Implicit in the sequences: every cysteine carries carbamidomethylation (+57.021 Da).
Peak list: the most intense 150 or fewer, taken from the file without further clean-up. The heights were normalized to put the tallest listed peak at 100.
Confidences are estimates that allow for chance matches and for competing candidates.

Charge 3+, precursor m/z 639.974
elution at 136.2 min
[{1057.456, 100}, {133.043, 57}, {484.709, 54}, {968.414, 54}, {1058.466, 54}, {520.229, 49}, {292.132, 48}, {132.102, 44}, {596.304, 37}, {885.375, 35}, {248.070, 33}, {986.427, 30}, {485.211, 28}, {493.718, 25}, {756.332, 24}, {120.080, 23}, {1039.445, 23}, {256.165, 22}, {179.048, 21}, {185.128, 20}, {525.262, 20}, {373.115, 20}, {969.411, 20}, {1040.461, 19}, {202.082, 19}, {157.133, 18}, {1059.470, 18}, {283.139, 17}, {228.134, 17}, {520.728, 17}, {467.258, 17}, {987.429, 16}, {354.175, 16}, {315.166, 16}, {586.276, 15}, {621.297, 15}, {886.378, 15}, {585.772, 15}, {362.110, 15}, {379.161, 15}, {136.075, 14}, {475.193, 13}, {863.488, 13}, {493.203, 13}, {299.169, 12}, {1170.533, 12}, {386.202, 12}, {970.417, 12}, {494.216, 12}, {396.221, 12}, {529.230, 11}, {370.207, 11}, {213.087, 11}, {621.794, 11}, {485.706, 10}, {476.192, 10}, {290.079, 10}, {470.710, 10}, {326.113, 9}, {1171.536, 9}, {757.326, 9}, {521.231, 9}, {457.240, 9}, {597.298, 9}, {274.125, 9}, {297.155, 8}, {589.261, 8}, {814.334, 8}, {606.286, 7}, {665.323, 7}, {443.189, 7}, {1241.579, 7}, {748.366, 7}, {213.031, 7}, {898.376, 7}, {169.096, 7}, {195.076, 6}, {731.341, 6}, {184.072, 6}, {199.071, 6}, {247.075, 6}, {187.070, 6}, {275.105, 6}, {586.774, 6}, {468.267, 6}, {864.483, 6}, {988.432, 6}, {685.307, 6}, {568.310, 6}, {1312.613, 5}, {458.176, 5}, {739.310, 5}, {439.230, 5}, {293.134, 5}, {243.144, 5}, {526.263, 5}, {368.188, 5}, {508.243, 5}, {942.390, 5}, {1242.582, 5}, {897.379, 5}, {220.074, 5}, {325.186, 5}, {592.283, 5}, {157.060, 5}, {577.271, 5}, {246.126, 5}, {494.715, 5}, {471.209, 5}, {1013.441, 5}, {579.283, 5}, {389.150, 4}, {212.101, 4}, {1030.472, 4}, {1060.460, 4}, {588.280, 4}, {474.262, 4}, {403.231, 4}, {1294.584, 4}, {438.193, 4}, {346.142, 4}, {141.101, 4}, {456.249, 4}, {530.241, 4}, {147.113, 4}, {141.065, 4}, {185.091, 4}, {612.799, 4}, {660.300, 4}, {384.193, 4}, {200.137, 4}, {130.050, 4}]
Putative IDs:
1. APGQLECETAIAALNSCL (prob. 0.99)
Modified residues: only the fixed ones; Share of listed intensity explained: 53%; Cleavages seen: 15 of 17; Protein match: Talin-1 (TLN1, Q9Y490); Location: 1655-1672; Protein's organism: Homo sapiens; Observed mass: 1916.900 Da; Residues the ladder does not order: A1-P2, G3-Q4
Peak labels:
* 132.10 = y1
* 133.04 = imm(C(cam))
* 141.10 = a2
* 169.10 = b2
* 256.17 = int AIA
* 283.14 = int PGQ
* 292.13 = y2
* 293.13 = y2 isotope
* 297.16 = int LNS-H2O
* 299.17 = int GQL
* 315.17 = int LNS
* 354.18 = b4
* 362.11 = int NSC
* 370.21 = int AALN
* 379.16 = y3
* 386.20 = int ALNS
* 396.22 = int PGQL
* 467.26 = b5
* 475.19 = y4-H2O
* 493.20 = y4
* 525.26 = int PGQLE
* 526.26 = int PGQLE isotope
* 568.31 = a6
* 579.28 = b6-NH3
* 588.28 = y5-H2O
* 589.26 = y5-NH3
* 596.30 = b6
* 606.29 = y5
* 660.30 = y6-NH3
* 731.34 = y7-NH3
* 739.31 = b7-NH3
* 748.37 = y7
* 756.33 = b7
* 885.38 = b8
* 886.38 = b8 isotope
* 968.41 = b9-H2O
* 969.41 = b9-H2O isotope
* 970.42 = b9-H2O 2nd isotope
* 986.43 = b9
* 987.43 = b9 isotope
* 988.43 = b9 2nd isotope
* 1039.45 = b10-H2O
* 1057.46 = b10
* 1058.47 = b10 isotope
* 1059.47 = b10 2nd isotope
* 1170.53 = b11
* 1171.54 = b11 isotope
* 1241.58 = b12
* 1242.58 = b12 isotope
* 1312.61 = b13

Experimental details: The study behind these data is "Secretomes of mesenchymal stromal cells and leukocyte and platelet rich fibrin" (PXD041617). The sample was taken from Homo sapiens. Sample conditions: material: L-PRF conditioned medium; extract: conditioned medium, 3 kDa ultrafiltration. Protein cleavage by trypsin. Measured on LTQ Orbitrap Elite (HCD).